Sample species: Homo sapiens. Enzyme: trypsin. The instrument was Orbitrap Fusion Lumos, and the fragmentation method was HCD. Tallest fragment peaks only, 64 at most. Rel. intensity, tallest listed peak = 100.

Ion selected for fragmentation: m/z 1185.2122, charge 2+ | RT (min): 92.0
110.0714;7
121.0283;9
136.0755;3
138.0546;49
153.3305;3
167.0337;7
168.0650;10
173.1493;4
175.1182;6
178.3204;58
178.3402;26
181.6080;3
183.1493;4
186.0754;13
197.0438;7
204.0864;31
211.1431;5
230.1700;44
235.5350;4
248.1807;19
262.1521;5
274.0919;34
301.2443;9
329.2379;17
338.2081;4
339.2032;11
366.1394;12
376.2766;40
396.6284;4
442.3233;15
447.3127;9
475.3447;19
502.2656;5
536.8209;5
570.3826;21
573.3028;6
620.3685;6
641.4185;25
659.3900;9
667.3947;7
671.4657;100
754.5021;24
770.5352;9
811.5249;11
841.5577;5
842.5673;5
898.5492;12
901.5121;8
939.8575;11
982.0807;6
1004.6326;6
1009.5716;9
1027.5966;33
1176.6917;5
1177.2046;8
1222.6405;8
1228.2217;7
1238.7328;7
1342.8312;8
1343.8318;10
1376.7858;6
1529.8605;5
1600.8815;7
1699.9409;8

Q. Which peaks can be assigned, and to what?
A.
ion	m/z
y1	376.2766
y2	475.3447
y4	671.4657
y5	770.5352
y7	1004.6326
y10	1342.8312
b1	329.2379
b2	442.3233
b3	570.3826
b4	641.4185
b5	754.5021
b6	811.5249
b7	898.5492
b8	1027.5966
a1	301.2443
p-NH3 2+	1176.6917
int PI-CO	183.1493
int PI	211.1431
int PIQ	339.2032
int PIQY	502.2656
int PIQYA	573.3028
imm Y	136.0755
whole tag	230.1700
y10 isotope	1343.8318

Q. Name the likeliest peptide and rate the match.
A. (tmt)-VLQALGSEPIQYAVPVVK(tmt) (99%)